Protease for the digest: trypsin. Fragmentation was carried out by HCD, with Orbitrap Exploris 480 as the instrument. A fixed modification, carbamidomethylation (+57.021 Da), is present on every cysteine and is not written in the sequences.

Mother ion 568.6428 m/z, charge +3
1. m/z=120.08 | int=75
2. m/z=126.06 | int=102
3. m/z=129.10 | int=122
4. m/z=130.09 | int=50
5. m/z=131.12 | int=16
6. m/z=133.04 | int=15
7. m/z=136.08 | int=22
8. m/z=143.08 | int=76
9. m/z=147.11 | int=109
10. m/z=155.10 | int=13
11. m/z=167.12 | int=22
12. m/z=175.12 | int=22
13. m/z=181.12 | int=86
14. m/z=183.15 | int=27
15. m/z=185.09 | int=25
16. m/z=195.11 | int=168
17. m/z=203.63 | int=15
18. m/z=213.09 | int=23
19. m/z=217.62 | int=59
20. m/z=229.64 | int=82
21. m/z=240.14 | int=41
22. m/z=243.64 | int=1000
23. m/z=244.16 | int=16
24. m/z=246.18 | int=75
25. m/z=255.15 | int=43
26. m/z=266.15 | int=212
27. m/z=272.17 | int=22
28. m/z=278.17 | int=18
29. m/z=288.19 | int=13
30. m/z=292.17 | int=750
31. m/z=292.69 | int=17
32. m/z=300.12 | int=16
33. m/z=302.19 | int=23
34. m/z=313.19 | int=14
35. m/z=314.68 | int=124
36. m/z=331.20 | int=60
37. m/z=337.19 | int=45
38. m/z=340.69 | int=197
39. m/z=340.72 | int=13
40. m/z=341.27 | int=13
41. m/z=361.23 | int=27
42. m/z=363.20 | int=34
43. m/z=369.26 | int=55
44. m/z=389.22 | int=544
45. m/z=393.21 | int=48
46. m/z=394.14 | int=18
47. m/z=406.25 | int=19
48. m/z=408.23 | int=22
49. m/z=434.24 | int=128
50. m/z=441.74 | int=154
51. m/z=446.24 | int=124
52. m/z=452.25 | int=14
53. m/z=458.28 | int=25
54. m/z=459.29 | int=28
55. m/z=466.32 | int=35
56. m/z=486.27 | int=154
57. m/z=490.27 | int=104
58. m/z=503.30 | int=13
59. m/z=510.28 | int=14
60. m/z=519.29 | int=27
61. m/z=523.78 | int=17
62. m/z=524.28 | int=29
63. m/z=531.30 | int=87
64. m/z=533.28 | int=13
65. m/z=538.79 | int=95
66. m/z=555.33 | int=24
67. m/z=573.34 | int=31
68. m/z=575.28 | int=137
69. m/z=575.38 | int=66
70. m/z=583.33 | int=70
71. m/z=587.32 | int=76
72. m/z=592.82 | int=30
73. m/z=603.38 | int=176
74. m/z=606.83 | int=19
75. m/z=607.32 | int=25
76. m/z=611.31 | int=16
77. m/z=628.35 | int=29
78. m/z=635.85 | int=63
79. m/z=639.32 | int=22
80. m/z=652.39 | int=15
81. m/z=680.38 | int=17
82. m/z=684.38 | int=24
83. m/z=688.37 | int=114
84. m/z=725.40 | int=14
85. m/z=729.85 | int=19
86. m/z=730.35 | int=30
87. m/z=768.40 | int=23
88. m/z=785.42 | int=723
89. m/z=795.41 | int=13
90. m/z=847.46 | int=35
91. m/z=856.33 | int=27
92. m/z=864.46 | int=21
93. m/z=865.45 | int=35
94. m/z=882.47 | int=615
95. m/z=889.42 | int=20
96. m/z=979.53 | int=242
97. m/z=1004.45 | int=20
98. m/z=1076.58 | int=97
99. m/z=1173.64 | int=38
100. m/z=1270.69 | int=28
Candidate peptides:
* AAPPPPPPPPPLESSPR (confidence 0.99)
Calculated mass: 1702.9043 Da
Matched intensity: 59%
Bond coverage: 14 of 16
Residues the ladder does not order: none
Marked peaks: b2 at 143.08, y1 at 175.12, b3 at 240.14, y2-NH3 at 255.15, APP internal at 266.15, y2 at 272.17, PPP internal at 292.17, b4 at 337.19, APPP internal at 363.20, PPPP internal at 389.22, y7++ at 393.21, a5 at 406.25, b5 at 434.24, y8++ at 441.74, y4 at 446.24, PPPPP internal at 486.27, y9++ at 490.27, a6 at 503.30, b6 at 531.30, y10++ at 538.79, y5 at 575.28, PPPPPP internal at 583.33, y11++ at 587.32, PPLESS internal at 611.31, b7 at 628.35, y12++ at 635.85, y13++ at 684.38, y6 at 688.37, b8 at 725.40, y7-NH3 at 768.40, y7 at 785.42, y8-H2O at 864.46, y8-NH3 at 865.45, y8 at 882.47, y9 at 979.53, y10 at 1076.58, y11 at 1173.64, y12 at 1270.69